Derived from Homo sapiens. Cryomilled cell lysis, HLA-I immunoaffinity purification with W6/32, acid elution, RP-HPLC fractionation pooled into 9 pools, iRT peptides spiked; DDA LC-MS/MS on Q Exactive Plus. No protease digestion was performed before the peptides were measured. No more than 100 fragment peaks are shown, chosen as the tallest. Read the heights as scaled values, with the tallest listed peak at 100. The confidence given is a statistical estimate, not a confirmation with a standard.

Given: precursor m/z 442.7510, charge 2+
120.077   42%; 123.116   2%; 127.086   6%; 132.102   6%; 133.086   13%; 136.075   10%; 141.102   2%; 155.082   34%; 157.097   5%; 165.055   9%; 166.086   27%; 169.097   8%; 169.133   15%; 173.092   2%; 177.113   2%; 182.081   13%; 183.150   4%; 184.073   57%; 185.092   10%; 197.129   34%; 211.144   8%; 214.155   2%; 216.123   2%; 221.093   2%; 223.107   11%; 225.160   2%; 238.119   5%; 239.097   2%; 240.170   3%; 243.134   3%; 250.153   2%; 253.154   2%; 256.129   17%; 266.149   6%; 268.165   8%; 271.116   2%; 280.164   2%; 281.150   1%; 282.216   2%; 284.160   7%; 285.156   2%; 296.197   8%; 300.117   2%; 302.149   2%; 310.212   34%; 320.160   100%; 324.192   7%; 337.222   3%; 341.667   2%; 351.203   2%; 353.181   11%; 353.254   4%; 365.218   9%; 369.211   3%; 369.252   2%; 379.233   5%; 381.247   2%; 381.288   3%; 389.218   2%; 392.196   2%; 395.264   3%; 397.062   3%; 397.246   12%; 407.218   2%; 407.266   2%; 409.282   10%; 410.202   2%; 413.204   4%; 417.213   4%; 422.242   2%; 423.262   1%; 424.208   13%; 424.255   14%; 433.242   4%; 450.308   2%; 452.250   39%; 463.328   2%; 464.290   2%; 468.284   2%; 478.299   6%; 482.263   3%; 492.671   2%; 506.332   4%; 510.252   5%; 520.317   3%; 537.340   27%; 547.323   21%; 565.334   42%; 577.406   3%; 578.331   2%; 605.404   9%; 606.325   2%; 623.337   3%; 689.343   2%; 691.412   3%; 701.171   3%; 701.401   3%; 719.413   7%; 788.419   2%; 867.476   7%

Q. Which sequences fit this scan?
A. {"SPAPVLPGF": "99%"}

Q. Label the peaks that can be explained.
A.
y1	166.086
y2	223.107
y3	320.160
y4	433.242
b2	185.092
b3	256.129
b4	353.181
b5	452.250
b6	565.334
b8	719.413
y3-H2O	302.149
b3-H2O	238.119
b6-H2O	547.323
b8-H2O	701.401
a2	157.097
a5	424.255
a6	537.340
a8	691.412
internal PAP	266.149
internal APV	268.165
internal PVL	310.212
internal PAPV	365.218
internal APVL	381.247
internal PVLP	407.266
internal PAPVL	478.299

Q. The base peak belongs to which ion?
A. The ion y3 accounts for m/z 320.160: the last 3 residues (PGF), charge 1+.

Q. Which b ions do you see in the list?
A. b2, b3, b4, b5, b6 and b8.

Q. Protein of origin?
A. Proline and serine-rich protein 1 (PROSER1, Q86XN7), residues 829 to 837.

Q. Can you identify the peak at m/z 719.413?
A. At m/z 719.413 the ion is b8, which denotes the first 8 residues (SPAPVLPG), charge 1+.